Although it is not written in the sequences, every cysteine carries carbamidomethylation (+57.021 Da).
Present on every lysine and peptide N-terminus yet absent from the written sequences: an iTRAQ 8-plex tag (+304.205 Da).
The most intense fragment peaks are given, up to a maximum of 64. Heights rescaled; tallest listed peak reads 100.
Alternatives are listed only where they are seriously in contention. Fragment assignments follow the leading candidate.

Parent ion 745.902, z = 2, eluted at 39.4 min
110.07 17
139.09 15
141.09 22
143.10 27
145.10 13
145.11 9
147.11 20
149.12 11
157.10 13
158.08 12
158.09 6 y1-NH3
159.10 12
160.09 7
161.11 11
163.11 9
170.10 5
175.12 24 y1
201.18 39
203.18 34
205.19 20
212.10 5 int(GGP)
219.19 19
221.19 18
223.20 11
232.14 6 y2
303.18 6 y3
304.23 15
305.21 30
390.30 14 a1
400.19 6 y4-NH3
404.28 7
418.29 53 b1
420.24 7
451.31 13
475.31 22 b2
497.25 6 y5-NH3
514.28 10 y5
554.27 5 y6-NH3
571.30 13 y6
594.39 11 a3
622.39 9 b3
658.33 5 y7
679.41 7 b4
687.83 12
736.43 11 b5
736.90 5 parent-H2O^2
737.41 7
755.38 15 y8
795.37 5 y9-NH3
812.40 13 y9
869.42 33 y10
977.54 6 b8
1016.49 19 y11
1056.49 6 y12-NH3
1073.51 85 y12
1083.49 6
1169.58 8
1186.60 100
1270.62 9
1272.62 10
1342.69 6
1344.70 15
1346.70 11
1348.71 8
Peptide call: LGFGGPSGPNAGR
Reliability: 0.99
Modifications: only the fixed ones; Monoisotopic mass: 1489.7944 Da; Matched intensity: 40%; Bond coverage: 11 of 12; Residues the ladder does not order: P9-N10

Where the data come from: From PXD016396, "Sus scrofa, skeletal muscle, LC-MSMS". The biological source of the sample is Sus scrofa domesticus. Experimental condition: run type: fraction series; strain: Duroc x Landrace x Large White crossbred; material: longissimus dorsi skeletal muscle; multiplexed diets: control (1.31% lysine), lysine deficiency (0.83% lysine), lysine rescue, pooled reference; fraction: 10. The proteins underwent trypsin digestion. Mass spectrometer: Orbitrap Fusion. Fragmentation method: HCD.